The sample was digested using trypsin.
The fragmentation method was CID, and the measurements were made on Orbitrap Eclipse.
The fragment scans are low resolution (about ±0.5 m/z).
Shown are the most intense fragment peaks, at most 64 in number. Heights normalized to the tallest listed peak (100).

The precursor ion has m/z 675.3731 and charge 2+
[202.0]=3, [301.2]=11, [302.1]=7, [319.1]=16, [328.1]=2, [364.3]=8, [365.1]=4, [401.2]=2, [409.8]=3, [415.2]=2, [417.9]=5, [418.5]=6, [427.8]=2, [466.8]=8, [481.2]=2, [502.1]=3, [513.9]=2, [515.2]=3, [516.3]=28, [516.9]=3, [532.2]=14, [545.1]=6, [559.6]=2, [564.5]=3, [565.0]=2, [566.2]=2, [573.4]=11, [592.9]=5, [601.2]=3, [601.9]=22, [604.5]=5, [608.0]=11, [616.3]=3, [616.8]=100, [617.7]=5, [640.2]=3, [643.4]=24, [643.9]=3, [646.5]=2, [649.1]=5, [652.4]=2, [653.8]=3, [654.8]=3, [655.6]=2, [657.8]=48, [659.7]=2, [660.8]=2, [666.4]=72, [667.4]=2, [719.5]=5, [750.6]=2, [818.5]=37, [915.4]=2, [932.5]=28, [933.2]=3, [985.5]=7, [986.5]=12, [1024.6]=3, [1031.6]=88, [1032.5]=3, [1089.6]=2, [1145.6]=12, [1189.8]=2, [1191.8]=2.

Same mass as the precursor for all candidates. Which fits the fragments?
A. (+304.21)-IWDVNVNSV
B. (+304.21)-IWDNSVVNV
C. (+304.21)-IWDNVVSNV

Option A, (+304.21)-IWDVNVNSV.

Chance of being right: 0.99
Peak annotations:
m/z 1031.6: b6
m/z 666.4: parent-H2O++
m/z 818.5: b4
m/z 932.5: y8 or b5
m/z 319.1: y3
m/z 532.2: y5
m/z 1145.6: b7
m/z 301.2: y3-H2O
m/z 719.5: b3
m/z 604.5: b2
m/z 1032.5: b6 13C
m/z 515.2: y5-NH3
m/z 401.2: y4-NH3